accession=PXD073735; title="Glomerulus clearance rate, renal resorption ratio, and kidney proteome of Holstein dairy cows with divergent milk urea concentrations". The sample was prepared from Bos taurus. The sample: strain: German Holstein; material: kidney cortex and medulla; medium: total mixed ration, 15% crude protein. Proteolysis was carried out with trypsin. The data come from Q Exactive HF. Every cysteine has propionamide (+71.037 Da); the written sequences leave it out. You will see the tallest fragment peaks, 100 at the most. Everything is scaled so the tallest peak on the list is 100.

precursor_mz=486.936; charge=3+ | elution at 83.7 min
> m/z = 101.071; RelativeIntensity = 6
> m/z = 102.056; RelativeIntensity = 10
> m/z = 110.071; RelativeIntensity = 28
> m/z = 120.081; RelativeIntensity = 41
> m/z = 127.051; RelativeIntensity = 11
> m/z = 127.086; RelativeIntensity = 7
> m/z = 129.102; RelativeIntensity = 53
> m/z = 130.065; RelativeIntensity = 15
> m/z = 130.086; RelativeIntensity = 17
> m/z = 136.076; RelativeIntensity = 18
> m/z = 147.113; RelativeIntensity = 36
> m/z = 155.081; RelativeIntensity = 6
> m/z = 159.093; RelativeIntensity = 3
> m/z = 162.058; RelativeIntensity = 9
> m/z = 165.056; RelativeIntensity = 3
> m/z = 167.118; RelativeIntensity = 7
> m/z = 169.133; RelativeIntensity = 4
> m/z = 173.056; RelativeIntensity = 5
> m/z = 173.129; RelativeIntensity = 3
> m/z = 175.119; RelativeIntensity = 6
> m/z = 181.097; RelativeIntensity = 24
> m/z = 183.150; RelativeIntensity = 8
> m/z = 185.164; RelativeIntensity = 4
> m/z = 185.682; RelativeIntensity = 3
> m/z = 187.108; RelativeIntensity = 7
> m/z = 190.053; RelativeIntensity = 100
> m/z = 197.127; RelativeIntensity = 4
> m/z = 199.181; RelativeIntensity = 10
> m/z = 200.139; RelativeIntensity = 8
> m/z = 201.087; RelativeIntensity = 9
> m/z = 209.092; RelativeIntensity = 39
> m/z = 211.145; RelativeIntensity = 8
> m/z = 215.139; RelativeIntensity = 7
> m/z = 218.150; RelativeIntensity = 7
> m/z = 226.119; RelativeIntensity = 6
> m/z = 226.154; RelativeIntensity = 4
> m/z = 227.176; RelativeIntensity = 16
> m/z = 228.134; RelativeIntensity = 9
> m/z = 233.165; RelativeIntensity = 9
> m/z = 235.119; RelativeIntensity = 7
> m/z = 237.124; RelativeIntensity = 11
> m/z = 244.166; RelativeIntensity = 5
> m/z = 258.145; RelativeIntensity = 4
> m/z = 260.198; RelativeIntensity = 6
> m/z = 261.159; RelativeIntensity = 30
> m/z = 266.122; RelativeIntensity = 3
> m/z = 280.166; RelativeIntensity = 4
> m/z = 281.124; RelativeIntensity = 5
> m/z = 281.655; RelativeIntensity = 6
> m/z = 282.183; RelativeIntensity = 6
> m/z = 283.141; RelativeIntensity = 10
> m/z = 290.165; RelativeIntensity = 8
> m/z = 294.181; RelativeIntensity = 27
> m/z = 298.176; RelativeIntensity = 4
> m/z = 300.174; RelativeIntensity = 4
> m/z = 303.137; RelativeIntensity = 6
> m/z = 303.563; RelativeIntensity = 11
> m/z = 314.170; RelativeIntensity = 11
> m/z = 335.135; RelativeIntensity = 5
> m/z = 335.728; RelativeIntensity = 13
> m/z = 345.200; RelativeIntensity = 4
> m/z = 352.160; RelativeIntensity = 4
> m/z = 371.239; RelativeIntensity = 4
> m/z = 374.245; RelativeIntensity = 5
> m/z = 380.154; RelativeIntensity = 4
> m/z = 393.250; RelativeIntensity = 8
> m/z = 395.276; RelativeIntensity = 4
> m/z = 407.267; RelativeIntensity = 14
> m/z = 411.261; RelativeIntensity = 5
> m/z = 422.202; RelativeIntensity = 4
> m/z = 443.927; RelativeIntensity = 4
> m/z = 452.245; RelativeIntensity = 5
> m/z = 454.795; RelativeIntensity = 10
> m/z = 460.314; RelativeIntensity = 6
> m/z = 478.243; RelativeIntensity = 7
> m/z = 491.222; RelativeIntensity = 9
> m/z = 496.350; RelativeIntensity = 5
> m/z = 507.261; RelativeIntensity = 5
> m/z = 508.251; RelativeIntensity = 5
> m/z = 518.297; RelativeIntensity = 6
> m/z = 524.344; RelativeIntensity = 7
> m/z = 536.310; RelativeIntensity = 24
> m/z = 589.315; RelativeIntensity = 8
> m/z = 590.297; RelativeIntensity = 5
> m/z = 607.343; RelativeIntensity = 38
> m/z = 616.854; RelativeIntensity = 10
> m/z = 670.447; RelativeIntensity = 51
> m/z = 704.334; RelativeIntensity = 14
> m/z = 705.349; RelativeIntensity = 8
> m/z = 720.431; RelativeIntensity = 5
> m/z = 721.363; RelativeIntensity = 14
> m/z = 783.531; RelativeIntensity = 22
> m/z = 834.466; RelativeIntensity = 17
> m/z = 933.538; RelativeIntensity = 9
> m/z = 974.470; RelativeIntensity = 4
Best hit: EPGNKVNLAELFK - 0.99
Modifications: none; Chemical formula: C66H107N17O20; Cleavages seen: 9 of 12; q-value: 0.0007; From protein: Peroxiredoxin-5, mitochondrial (PRDX5, Q9BGI1); Position in protein: 76-88; Neutral mass: 1457.786 Da; Order not fixed by the main ion series: E1-P2, G3-K5
Identified fragments: 129.102 is y1-H2O | 120.081 is Imm-F | 209.092 is b2-H2O | 607.343 is y5 | 147.113 is y1 | 294.181 is y2 | 536.310 is y4 | 834.466 is y7 | 130.086 is y1-NH3 | 407.267 is y3 | 721.363 is b7-H2O | 314.170 is internal-LAE | 616.854 is y11++ | 102.056 is a1 | 933.538 is y8 | 518.297 is y4-H2O | 508.251 is b5-H2O | 720.431 is y6 | 380.154 is b4-H2O